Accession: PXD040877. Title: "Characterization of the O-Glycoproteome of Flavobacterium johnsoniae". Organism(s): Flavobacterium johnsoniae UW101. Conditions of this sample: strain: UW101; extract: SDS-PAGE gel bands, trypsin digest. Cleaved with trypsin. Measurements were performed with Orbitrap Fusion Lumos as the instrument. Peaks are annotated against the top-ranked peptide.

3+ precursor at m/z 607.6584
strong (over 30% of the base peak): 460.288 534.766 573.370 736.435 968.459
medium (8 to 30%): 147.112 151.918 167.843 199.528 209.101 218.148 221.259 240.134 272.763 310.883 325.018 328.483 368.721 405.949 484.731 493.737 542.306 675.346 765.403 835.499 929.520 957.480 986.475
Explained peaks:
* 147.112 = y_1
* 218.148 = y_2
* 368.721 = y_6(2+)
* 460.288 = y_4
* 484.731 = b_9-H2O(2+)
* 493.737 = b_9(2+)
* 542.306 = b_4
* 573.370 = y_5
* 736.435 = y_6
* 765.403 = y_14(2+)
* 835.499 = y_7
* 968.459 = b_9-H2O
* 986.475 = b_9
Best candidate: KYHLGQDGSVYLNKAK (confidence 99%)
Modified residues: none
Bonds covered: 8 of 15
Species: Flavobacterium johnsoniae
Measured neutral mass: 1819.953 Da
Residues whose order the peaks leave open: K1-Y2, H3-L4, G5-S9, N13-K14